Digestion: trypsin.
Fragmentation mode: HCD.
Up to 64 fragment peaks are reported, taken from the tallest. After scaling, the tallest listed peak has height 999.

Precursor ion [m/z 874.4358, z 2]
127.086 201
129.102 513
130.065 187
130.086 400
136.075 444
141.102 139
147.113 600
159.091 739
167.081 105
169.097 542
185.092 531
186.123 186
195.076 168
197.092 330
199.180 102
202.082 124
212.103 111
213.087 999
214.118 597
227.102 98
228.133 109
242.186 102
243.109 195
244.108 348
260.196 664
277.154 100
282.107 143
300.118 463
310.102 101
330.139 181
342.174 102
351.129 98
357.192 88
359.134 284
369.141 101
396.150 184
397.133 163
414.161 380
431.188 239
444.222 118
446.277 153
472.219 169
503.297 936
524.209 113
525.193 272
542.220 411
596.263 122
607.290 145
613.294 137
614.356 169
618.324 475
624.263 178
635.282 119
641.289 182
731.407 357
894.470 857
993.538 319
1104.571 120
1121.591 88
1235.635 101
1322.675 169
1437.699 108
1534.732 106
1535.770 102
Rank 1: VNPDSNQVYLDGWLK (very high)
Chemical formula: C79H118N20O25 | Calculated monoisotopic mass: 1746.8577 Da | Precursor mass error: -0.4 ppm | Intensity explained: 77% | Bonds covered: 13 of 14 | Precursor neutral mass: 1746.857 Da | Residues the ladder does not order: V1-N2
Assignments: 213.087 -> internal-PD; 503.297 -> y4; 894.470 -> y7; 159.091 -> Imm-W; 260.196 -> y2; 147.113 -> y1; 214.118 -> b2; 185.092 -> internal-PD-CO; 129.102 -> y1-H2O; 618.324 -> y5; 300.118 -> internal-PDS; 136.075 -> Imm-Y; 542.220 -> internal-PDSNQ; 130.086 -> y1-NH3; 414.161 -> internal-NPDS; 731.407 -> y6; 244.108 -> internal-GW; 197.092 -> b2-NH3; 993.538 -> y8; 359.134 -> internal-DGW; 243.109 -> internal-NQ; 186.123 -> a2; 641.289 -> internal-PDSNQV; 330.139 -> internal-SNQ; 1322.675 -> y11; 472.219 -> internal-LDGW; 446.277 -> y3; 282.107 -> internal-PDS-H2O; 202.082 -> internal-SN; 1104.571 -> y9-NH3; 212.103 -> internal-NP; 228.133 -> internal-QV; 1437.699 -> y12; 342.174 -> internal-NQV; 242.186 -> y2-H2O; 1235.635 -> y10; 277.154 -> internal-YL; 1121.591 -> y9; 357.192 -> internal-GWL